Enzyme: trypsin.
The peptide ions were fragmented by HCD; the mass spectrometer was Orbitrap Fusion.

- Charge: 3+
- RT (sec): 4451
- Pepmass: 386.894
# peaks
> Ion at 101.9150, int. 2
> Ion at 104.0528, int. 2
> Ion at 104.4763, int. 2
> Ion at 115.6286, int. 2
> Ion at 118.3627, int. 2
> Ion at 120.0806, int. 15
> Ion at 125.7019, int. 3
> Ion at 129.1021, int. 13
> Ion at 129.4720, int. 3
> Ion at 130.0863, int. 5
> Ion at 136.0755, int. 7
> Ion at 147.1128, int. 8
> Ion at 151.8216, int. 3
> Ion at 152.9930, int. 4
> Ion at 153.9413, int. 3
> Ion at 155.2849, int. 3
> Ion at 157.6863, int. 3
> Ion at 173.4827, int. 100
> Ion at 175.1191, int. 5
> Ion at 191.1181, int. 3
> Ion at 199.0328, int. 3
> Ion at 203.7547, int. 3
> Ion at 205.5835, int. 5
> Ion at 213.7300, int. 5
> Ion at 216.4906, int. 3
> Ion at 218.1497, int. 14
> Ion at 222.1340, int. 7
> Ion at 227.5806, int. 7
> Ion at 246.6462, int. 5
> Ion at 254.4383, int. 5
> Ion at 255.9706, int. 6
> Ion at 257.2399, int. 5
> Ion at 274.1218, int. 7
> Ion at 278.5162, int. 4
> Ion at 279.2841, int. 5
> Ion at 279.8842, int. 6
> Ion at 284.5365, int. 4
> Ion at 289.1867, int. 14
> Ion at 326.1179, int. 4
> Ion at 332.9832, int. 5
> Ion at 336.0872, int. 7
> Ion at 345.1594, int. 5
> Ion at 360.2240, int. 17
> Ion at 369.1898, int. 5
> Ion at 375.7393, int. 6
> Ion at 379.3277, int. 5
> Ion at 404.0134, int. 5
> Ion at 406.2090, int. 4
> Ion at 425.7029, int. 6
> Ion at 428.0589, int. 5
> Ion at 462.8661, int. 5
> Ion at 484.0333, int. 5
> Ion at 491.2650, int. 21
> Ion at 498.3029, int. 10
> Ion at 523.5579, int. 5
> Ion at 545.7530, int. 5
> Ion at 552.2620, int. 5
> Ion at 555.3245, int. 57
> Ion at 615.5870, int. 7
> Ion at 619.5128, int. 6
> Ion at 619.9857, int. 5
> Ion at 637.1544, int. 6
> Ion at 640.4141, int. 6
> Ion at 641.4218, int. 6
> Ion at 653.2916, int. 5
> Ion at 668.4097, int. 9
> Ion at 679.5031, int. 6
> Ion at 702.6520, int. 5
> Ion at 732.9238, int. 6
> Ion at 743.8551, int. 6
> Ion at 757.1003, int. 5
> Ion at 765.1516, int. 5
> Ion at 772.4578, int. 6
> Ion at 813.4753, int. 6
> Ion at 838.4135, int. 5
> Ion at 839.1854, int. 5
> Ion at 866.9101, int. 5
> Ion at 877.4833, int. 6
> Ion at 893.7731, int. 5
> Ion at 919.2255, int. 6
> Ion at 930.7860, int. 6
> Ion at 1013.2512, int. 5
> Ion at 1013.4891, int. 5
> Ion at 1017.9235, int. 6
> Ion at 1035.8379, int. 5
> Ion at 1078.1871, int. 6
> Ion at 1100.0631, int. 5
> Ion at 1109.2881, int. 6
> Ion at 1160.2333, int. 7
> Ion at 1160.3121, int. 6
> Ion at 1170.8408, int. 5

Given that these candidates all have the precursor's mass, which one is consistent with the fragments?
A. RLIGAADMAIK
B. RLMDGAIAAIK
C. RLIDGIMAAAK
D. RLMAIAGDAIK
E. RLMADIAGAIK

C fits best.

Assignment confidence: confident
Assignments: {"104.0528": "M immonium", "129.1021": "y1-H2O", "130.0863": "y1-NH3", "147.1128": "y1", "218.1497": "y2", "274.1218": "int MAA", "289.1867": "y3", "345.1594": "int MAAA", "360.2240": "y4", "491.2650": "y5", "498.3029": "b4", "555.3245": "b5", "640.4141": "a6", "668.4097": "b6"}